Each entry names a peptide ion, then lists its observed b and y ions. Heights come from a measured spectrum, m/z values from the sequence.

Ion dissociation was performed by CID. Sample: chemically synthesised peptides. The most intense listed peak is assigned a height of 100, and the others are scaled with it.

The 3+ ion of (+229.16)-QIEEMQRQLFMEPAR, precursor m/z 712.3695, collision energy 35
{343.209, 24} y3
{358.229, 8} b1
{375.684, 1} y6^2+
{471.313, 8} b2
{472.251, 5} y4
{572.803, 9} b7^2+
{574.306, 3} y9^2+
{600.355, 19} b3
{603.292, 9} y5
{636.832, 6} b8^2+
{638.335, 4} y10^2+
{693.374, 17} b9^2+
{703.855, 22} y11^2+
{729.398, 22} b4
{750.360, 11} y6
{766.908, 25} b10^2+
{768.377, 19} y12^2+
{832.429, 28} b11^2+
{860.439, 8} b5
{863.444, 8} y7
{889.440, 18} y14^2+
{896.950, 100} b12^2+
{945.476, 12} b13^2+
{980.995, 26} b14^2+
{988.497, 13} b6
{991.503, 37} y8

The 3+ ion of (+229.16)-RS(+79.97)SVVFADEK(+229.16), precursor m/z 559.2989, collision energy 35
{193.639, 2} b1^2+
{277.138, 9} b2^2+
{310.676, 1} y3^2+
{320.654, 2} b3^2+
{346.195, 2} y4^2+
{370.189, 34} b4^2+
{376.276, 38} y1
{386.271, 2} b1
{419.729, 97} y5^2+
{469.263, 4} y6^2+
{493.257, 70} b6^2+
{505.318, 47} y2
{528.776, 100} b7^2+
{553.270, 22} b2
{586.289, 74} b8^2+
{620.345, 65} y3
{645.813, 2} y9^2+
{650.810, 41} b9^2+
{691.382, 54} y4
{739.370, 5} b4
{838.439, 88} b5
{937.519, 19} y6
{985.507, 2} b6
{1036.588, 2} y7
{1056.544, 2} b7
{1123.620, 3} y8

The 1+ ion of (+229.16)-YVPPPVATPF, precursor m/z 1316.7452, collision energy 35
{393.234, 2} b1
{492.302, 9} b2
{589.355, 1} b3
{631.345, 2} y6
{728.398, 6} y7
{825.451, 100} y8
{882.529, 5} b6
{924.519, 6} y9
{953.566, 10} b7
{1054.613, 25} b8
{1151.666, 4} b9

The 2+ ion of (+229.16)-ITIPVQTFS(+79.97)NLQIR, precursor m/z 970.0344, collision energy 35
{288.203, 1} y2
{343.254, 22} b1
{416.262, 8} y3
{444.302, 39} b2
{529.346, 24} y4
{557.386, 100} b3
{593.784, 1} y9^2+
{643.389, 32} y5
{654.439, 3} b4
{691.845, 4} y11^2+
{748.387, 5} y12^2+
{753.507, 18} b5
{798.911, 6} y13^2+
{810.387, 8} y6
{881.566, 25} b6
{957.455, 4} y7
{982.613, 8} b7
{1058.503, 7} y8
{1129.682, 7} b8
{1186.562, 2} y9
{1285.630, 84} y10
{1296.680, 1} b9
{1382.683, 54} y11
{1410.723, 2} b10
{1495.767, 5} y12
{1523.807, 4} b11
{1596.815, 12} y13
{1651.866, 4} b12
{1764.950, 7} b13

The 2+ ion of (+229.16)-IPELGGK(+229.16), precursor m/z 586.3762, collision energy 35
{343.254, 46} b1
{376.276, 2} y1
{415.253, 4} y6^2+
{433.297, 2} y2
{490.319, 8} y3
{569.350, 7} b3
{603.403, 11} y4
{682.434, 3} b4
{732.445, 2} y5
{796.477, 3} b6
{829.498, 100} y6

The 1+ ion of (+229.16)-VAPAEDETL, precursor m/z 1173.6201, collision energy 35
{329.239, 3} b1
{400.276, 29} b2
{497.328, 2} b3
{568.366, 11} b4
{697.408, 29} b5
{774.352, 34} y7
{812.435, 100} b6
{845.389, 37} y8
{941.478, 52} b7
{1042.525, 43} b8

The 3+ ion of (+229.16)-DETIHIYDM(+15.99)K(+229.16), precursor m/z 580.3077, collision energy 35
{319.673, 1} y3^2+
{345.197, 8} b1
{376.276, 15} y1
{401.204, 7} y4^2+
{413.219, 100} b5^2+
{457.746, 12} y5^2+
{469.761, 53} b6^2+
{474.240, 4} b2
{523.311, 23} y2
{526.276, 14} y6^2+
{551.293, 22} b7^2+
{575.287, 3} b3
{608.806, 31} b8^2+
{633.342, 4} y8^2+
{638.338, 26} y3
{682.324, 6} b9^2+
{688.371, 39} b4
{697.863, 4} y9^2+
{801.401, 50} y4
{825.430, 20} b5
{914.485, 12} y5
{938.514, 2} b6

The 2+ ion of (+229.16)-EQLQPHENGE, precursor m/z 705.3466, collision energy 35
{359.213, 3} b1
{448.167, 3} y4
{481.766, 23} b6^2+
{487.271, 6} b2
{546.288, 40} b7^2+
{585.226, 6} y5
{600.355, 16} b3
{603.309, 36} b8^2+
{631.820, 22} b9^2+
{682.279, 58} y6
{728.414, 100} b4
{810.338, 2} y7
{825.467, 3} b5
{923.422, 2} y8
{962.526, 11} b6
{1091.568, 2} b7

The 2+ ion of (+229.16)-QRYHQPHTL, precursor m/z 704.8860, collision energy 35
{358.229, 2} b1
{370.208, 5} y3
{407.730, 2} b4^2+
{467.261, 21} y4
{471.759, 18} b5^2+
{514.330, 5} b2
{520.285, 7} b6^2+
{588.815, 69} b7^2+
{595.320, 4} y5
{639.339, 26} b8^2+
{677.393, 6} b3
{732.379, 2} y6
{814.452, 25} b4
{895.442, 4} y7
{942.511, 100} b5
{1039.563, 2} b6
{1051.543, 3} y8
{1176.622, 1} b7